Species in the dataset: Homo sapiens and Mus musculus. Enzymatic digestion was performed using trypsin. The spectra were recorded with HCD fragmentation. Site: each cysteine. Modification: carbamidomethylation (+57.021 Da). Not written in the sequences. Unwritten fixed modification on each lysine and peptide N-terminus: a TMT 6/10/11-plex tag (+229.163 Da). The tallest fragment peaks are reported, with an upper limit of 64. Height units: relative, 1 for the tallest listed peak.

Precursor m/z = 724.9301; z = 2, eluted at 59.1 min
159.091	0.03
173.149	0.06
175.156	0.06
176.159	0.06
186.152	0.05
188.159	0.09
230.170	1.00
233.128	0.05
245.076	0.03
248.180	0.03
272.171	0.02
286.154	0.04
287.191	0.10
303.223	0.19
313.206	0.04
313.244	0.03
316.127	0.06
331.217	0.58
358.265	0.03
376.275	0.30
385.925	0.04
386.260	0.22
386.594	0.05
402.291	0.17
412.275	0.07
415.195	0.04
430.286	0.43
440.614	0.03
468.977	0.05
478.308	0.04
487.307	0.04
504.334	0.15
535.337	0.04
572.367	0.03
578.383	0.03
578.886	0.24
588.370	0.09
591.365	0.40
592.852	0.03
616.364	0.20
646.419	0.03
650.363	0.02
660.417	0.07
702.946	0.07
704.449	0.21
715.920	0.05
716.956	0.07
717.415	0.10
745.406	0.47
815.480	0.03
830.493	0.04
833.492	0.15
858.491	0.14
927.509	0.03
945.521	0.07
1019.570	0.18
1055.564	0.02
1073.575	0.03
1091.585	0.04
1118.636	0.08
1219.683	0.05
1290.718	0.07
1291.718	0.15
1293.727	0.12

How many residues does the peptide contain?
Its length is 8 residues.

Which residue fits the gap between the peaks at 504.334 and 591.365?
gap=87.031; residue=serine (S); residue mass=87.032

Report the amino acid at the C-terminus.
It is lysine (K).

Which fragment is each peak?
{"y1+ +K": 376.275, "y2+ +Q": 504.334, "y3+ +S": 591.365, "y4+ +I": 704.449, "y5+ +E": 833.492, "y6+ +W": 1019.570, "y7+ +V": 1118.636, "b1+ +T": 331.217, "b2+ +V": 430.286, "b3+ +W": 616.364, "b4+ +E": 745.406, "b5+ +I": 858.491, "b6+ +S": 945.521, "b7+ +Q": 1073.575, "y1-H2O+": 358.265, "y2-NH3+": 487.307, "y5-H2O+": 815.480, "b2-H2O+": 412.275, "b6-H2O+": 927.509, "b7-H2O+": 1055.564, "a1+": 303.223, "a2+": 402.291, "a3+": 588.370, "a4+": 717.415, "a5+": 830.493, "parent-H2O++": 715.920, "int. VW": 286.154, "int. WE": 316.127, "int. VWE": 415.195, "imm(W)": 159.091, "whole tag": 230.170}

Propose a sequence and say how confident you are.
TVWEISQK [99%]